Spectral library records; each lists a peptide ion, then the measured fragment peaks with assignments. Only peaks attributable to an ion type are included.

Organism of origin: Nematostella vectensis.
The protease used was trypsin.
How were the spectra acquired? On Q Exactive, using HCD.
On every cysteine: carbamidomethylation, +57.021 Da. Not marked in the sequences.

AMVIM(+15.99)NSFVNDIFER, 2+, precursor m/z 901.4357
    175.120;99 y(1)
    203.086;33 b(2)
    451.231;34 y(3)
    564.319;54 y(4)
    793.388;55 y(6)
    892.451;52 y(7)
    1039.524;100 y(8)
    1126.562;47 y(9)
    1223.572;31 y(10)-NH3
    1240.610;35 y(10)
Confidence in the match: 90%

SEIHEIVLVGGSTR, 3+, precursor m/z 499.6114
    110.072;47 imm H
    175.120;18 y(1)
    420.225;14 y(4)
    477.243;100 y(5)
    576.312;39 y(6)
    596.269;21 b(5)
    709.353;29 b(6)
    808.421;41 b(7)
    921.503;11 b(8)
Confidence in the match: 99%